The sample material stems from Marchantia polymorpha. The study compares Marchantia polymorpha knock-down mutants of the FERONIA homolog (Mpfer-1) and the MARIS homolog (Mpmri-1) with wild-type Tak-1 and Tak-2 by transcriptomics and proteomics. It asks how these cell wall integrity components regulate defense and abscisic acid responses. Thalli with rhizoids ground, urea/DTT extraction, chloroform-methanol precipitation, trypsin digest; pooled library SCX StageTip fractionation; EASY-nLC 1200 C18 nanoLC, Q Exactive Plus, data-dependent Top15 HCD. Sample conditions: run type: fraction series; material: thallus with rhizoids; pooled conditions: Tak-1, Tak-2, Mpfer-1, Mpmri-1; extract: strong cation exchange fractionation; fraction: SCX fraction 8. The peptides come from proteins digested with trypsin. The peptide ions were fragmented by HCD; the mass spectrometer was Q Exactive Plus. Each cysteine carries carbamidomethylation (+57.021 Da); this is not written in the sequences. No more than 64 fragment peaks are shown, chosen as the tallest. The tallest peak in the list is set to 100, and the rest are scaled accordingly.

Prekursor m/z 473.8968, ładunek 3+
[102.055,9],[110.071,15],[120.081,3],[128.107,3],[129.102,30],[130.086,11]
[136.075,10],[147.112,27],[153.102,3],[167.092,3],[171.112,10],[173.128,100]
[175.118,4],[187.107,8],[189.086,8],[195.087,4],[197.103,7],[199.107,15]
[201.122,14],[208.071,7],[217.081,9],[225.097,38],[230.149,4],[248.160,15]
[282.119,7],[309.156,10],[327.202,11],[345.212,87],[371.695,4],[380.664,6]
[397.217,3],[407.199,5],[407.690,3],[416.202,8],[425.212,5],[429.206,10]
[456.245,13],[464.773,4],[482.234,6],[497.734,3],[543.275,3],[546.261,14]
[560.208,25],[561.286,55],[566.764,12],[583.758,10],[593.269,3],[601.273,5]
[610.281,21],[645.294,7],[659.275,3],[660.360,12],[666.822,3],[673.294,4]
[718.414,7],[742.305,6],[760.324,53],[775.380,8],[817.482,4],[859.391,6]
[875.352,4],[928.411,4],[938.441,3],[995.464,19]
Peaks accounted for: 147.112: y1 +K; 248.160: y2 +T; 345.212: y3 +P; 561.286: y5 +SE; 660.360: y6 +V; 775.380: y7 +D; 938.441: y8 +Y; 995.464: y9 +G; 566.764: y10^2+ +H; 610.281: y11^2+ +S; 666.822: y12^2+ +L; 201.122: b2 +SL; 425.212: b4 +SH; 482.234: b5 +G; 645.294: b6 +Y; 760.324: b7 +D; 380.664: b7^2+; 859.391: b8 +V; 129.102: y1-H2O; 130.086: y1-NH3; 230.149: y2-H2O; 327.202: y3-H2O; 456.245: y4-H2O; 543.275: y5-H2O; 601.273: y11-H2O^2+; 407.199: b4-H2O; 928.411: b9-H2O; 173.128: a2; 397.217: a4; 167.092: internal-HG-CO; 171.112: internal-PT-CO; 187.107: internal-VS; 189.086: internal-SE-CO; 195.087: internal-HG; 197.103: internal-SH-CO; 199.107: internal-PT; 217.081: internal-SE; 225.097: internal-SH; 282.119: internal-SHG; 102.055: immonium E; 110.071: immonium H; 136.075: immonium Y
Rank 1: SLSHGYDVSEPTK (firm, 99%)
Elemental formula: C61H94N16O23
Explained intensity: 83%
Cleavages seen: 11 of 12
Neutral mass: 1418.669 Da
Peptide ends: one end was not made by the enzyme
Stretches of unproven order: S9-E10